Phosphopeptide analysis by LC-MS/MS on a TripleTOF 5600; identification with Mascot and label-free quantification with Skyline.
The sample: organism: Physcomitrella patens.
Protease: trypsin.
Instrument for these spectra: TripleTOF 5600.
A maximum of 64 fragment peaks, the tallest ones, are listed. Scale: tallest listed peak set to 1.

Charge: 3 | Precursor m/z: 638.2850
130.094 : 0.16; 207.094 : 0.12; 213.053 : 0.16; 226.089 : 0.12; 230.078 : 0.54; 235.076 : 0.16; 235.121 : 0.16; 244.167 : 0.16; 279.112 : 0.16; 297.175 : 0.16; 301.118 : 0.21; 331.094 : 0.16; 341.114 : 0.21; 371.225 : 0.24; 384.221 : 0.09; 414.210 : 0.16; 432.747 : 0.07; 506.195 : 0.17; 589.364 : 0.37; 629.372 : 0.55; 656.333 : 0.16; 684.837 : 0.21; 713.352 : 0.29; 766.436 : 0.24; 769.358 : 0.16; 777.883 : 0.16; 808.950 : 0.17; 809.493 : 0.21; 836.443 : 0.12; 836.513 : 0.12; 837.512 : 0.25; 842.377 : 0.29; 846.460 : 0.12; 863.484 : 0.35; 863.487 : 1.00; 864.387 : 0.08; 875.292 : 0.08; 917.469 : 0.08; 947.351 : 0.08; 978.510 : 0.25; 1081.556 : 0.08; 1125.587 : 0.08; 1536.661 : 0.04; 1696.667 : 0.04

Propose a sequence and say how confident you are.
  NDEEGGDAFDPHGLQVGR (prob. 99%)

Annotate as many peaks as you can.
213.05 b2-NH3, 230.08 b2, 235.12 int(PH), 341.11 b3-H2O, 629.37 y6, 656.33 y12²⁺, 684.84 y13²⁺, 713.35 y14²⁺, 766.44 y7, 769.36 y15-NH3²⁺, 777.88 y15²⁺, 842.38 y16²⁺, 846.46 y8-NH3, 863.48 y8, 978.51 y9, 1125.59 y10

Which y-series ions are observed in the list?
y6, y7, y8, y9, y10, y12, y13, y14, y15 and y16.

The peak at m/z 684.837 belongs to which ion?
m/z 684.837 is assigned as y13²⁺, that is, the last 13 residues (GDAFDPHGLQVGR), charge 2+.

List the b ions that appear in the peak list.
b2.

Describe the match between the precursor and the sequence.
Computed m/z 638.2855, giving -0.8 ppm error.